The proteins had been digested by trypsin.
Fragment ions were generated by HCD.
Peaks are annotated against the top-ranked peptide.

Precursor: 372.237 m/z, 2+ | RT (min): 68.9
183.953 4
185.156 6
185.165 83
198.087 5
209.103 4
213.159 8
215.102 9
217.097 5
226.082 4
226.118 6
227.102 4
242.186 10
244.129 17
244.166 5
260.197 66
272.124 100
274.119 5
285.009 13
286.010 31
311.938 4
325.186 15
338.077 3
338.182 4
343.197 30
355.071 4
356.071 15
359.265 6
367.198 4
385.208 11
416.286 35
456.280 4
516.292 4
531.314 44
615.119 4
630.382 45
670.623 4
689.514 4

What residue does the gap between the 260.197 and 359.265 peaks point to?
gap=99.068; residue=valine (V); residue mass=99.068

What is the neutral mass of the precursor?
From (m/z − 1.00728) × 2 we get 742.459 Da.

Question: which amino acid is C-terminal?
Lysine, i.e. K.

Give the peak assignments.
y2 +LK = 260.197, y3 +V = 359.265, y4 +G = 416.286, y5 +D = 531.314, y6 +V = 630.382, b2 +IV = 213.159, b4 +DG = 385.208, y2-H2O = 242.186, b4-H2O = 367.198, a2 = 185.165, int(VD) = 215.102, int(VDG) = 272.124

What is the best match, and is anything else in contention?
IVDGVLK
Estimated probability: 99%

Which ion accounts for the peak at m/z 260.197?
The signal at m/z 260.197 is annotated y2: the last 2 residues (LK), charge 1+.

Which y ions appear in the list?
y2, y3, y4, y5 and y6.

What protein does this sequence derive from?
Elongation factor 4 (lepA, Q8KCH0), residues 220 to 226.

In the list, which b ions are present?
b2 and b4.